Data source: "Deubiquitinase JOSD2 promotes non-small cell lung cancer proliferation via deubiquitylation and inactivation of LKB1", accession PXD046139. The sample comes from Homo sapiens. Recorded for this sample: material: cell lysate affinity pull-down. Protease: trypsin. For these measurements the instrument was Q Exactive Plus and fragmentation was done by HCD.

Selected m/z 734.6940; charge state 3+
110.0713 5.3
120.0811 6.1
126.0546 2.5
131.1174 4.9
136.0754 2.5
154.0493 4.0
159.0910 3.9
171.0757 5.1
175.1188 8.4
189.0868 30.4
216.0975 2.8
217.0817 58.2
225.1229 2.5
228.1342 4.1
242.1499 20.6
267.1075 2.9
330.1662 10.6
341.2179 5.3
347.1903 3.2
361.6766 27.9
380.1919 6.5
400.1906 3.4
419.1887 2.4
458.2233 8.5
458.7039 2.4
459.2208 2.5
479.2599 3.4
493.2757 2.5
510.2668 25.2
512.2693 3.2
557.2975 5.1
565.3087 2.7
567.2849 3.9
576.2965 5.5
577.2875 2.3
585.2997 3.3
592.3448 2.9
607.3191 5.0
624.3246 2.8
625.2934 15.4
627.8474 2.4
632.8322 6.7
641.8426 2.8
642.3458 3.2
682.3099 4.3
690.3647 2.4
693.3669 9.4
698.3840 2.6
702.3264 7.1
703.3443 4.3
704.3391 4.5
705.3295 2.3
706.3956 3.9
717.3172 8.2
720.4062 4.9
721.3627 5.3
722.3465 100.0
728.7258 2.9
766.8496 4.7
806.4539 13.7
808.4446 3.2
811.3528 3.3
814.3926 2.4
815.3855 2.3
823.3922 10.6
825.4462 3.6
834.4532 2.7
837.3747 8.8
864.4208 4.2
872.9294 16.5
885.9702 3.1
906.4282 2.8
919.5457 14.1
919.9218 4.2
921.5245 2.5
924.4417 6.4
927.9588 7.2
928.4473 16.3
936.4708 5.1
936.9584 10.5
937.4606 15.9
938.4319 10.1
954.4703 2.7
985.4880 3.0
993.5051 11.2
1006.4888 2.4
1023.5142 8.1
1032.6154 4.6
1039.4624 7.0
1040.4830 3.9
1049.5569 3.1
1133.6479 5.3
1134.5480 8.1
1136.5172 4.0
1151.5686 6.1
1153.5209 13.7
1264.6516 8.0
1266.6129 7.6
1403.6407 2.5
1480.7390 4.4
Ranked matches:
  SEIQVLEHLNTTDPN[+0.9840]STFR, 0.99
PTMs: deamidation on N15
Elemental formula: C94H148N26O35
Mass error: +0.1 ppm
Share of listed intensity explained: 70%
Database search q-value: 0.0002
Taxon: Homo sapiens
Fragment ions:
ion	m/z
imm(H)	110.0713
imm(F)	120.0811
y1	175.1188
a2	189.0868
int(NT)	216.0975
b2	217.0817
int(QV)	228.1342
int(IQ)	242.1499
int(EH)	267.1075
b3	330.1662
int(IQV)	341.2179
y6++	361.6766
int(LEH)	380.1919
y7++	419.1887
b4	458.2233
int(VLEH)	479.2599
int(LEHL)	493.2757
y4	510.2668
b5	557.2975
b11-NH3++	624.3246
y5	625.2934
b11++	632.8322
y12++	702.3264
y6-H2O	704.3391
y6-NH3	705.3295
y6	722.3465
y13++	766.8496
y14-H2O++	814.3926
y14++	823.3922
y7	837.3747
y15-NH3++	864.4208
y15++	872.9294
y16-H2O++	927.9588
y16-NH3++	928.4473
b8	936.4708
y16++	936.9584
y16++ isotope	937.4606
y8	938.4319
y17++	993.5051
y9	1039.4624
b9	1049.5569
y10	1153.5209
b11	1264.6516
y11	1266.6129
y12	1403.6407
b13	1480.7390